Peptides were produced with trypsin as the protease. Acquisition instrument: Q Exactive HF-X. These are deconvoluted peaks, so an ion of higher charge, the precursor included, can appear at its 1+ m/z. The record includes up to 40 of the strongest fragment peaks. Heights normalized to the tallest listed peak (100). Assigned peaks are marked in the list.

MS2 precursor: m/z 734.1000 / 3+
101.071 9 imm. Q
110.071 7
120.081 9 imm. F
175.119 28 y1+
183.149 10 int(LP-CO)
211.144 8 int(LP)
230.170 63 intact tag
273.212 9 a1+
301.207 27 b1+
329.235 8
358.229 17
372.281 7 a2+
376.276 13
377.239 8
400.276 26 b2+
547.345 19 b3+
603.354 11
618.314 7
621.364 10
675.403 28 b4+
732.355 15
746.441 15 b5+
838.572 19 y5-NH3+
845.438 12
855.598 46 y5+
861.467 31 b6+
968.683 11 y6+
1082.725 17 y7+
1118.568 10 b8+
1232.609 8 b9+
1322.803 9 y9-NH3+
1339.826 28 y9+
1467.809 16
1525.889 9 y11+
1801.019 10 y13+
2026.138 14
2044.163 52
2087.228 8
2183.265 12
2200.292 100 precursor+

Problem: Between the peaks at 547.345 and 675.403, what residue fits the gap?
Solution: The spacing comes out at 128.058. That corresponds to glutamine (Q), residue mass 128.059.

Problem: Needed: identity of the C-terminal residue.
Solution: Residue: arginine (R).

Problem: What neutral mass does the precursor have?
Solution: Subtract 1.00728 from the m/z and multiply the result by 3: 2199.278 Da.

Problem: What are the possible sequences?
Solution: (+229.16)-AVFQAN(+0.98)QENLPILK(+229.16)R
Confidence: 99%

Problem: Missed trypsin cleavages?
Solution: 1 altogether: after K14.